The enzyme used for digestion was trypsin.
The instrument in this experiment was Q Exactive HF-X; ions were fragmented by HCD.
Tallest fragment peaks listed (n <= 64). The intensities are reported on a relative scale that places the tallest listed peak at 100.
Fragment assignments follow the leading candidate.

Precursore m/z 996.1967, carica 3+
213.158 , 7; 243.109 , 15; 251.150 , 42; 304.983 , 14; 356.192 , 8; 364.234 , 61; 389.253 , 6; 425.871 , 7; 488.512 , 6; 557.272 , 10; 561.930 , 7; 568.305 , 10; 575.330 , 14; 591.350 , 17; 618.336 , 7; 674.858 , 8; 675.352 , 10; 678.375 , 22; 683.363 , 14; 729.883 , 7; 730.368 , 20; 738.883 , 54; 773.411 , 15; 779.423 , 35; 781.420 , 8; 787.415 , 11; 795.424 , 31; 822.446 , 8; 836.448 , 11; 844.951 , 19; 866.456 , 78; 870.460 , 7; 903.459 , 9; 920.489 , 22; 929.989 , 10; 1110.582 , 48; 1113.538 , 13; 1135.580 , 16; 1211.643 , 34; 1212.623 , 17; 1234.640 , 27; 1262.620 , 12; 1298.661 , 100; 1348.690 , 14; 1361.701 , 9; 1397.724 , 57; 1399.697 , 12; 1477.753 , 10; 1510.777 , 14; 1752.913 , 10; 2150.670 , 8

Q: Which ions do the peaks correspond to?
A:
213.16 internal LV
243.11 internal NQ
251.15 b2
356.19 internal NQL
364.23 b3
389.25 y3
557.27 internal PNPTF
568.31 b10^2+
575.33 b5
591.35 y5
674.86 b12^2+
678.38 y6
729.88 b13-18^2+
730.37 b13-17^2+
738.88 b13^2+
779.42 y7
795.42 b14^2+
836.45 b15-17^2+
844.95 b15^2+
903.46 b8-17
920.49 b8
929.99 b17-18^2+
1110.58 y10
1135.58 b10
1211.64 y11
1234.64 b11
1298.66 y12
1348.69 b12
1397.72 y13
1752.91 y16

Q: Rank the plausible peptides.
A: LHIPNPTFSQVNQLVSTIM[+15.9949]ATSTTTLR (0.99)

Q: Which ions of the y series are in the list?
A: y3, y5, y6, y7, y10, y11, y12, y13 and y16.

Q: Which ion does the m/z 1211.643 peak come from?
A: The peak at m/z 1211.643 comes from y11, that is, the last 11 residues (TIMATSTTTLR), charge 1+.